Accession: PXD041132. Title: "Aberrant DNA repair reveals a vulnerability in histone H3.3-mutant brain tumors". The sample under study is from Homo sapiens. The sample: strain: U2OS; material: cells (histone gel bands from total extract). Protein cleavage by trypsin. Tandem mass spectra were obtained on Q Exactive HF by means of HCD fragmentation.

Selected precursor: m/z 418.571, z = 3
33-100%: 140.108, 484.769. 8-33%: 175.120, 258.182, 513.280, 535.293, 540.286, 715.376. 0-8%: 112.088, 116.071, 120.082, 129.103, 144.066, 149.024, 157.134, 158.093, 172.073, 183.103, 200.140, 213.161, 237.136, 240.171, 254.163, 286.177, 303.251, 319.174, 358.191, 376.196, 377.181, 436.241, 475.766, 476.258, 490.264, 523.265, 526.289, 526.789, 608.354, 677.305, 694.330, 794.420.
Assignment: K[Propionyl]TPRPQLSDR
P(correct): 85%
PTMs: propionylation on K1
Elemental formula: C53H92N18O17
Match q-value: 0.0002
Taxon: Homo sapiens
Fragment matches:
- y1, 175.120
- y3, 377.181
- y4, 490.264
- y6, 715.376
- y6++, 358.191
- y7++, 436.241
- y8++, 484.769
- y9++, 535.293
- b2, 286.177
- y1-NH3, 158.093
- y8-H2O++, 475.766
- y8-NH3++, 476.258
- y9-H2O++, 526.289
- a1, 157.134
- a2, 258.182
- PR internal, 254.163
- R-NH3 immonium, 112.088
- y9-H2O++ M+1, 526.789